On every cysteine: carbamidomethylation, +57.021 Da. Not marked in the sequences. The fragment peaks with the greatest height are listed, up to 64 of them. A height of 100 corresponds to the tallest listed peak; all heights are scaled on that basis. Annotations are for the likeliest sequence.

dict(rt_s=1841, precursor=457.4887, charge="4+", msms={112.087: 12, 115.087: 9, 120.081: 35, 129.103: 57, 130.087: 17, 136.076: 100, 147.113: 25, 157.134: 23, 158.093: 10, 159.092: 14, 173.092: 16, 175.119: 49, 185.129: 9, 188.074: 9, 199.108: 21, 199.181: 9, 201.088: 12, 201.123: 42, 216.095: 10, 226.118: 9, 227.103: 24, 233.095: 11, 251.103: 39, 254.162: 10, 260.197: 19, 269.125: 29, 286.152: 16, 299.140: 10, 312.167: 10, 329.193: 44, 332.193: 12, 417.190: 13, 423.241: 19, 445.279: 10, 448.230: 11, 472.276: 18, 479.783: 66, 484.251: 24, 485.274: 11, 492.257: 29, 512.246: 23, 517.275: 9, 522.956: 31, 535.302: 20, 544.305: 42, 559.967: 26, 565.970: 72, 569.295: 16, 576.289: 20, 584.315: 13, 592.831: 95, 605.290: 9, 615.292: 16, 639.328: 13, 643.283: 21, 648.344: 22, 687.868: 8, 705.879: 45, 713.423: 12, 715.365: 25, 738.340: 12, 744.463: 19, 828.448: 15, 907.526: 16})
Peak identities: y1 +R 175.119; y3 +SW 448.230; y4 +Q 576.289; y6 2+ +IR 423.241; y7 2+ +L 479.783; y8 2+ +E 544.305; y9 2+ +P 592.831; y11 2+ +PE 705.879; y12 3+ +R 522.956; y13 3+ +E 565.970; b3 +MER 417.190; b5 +PE 643.283; y1-NH3 158.093; y5-NH3 715.365; y6-NH3 828.448; y8-H2O 2+ 535.302; y9-NH3 2+ 584.315; y10-H2O 2+ 648.344; a2 233.095; a5 615.292; PE-CO internal 199.108; PE internal 227.103; RP internal 254.162; ER internal 286.152; ERPE internal 512.246; R-NH3 immonium 112.087; W immonium 159.092
Proposed sequence: MERPEPELIRQSWR
Assignment confidence: 99%
Mods: none; Calculated monoisotopic mass: 1825.9257 Da; Measured neutral mass: 1825.926 Da; Residues the ladder does not order: P4-E5, I9-R10, S12-W13

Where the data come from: Sample conditions: run type: standard. Fragmentation by HCD. The sample consists of synthetic peptides.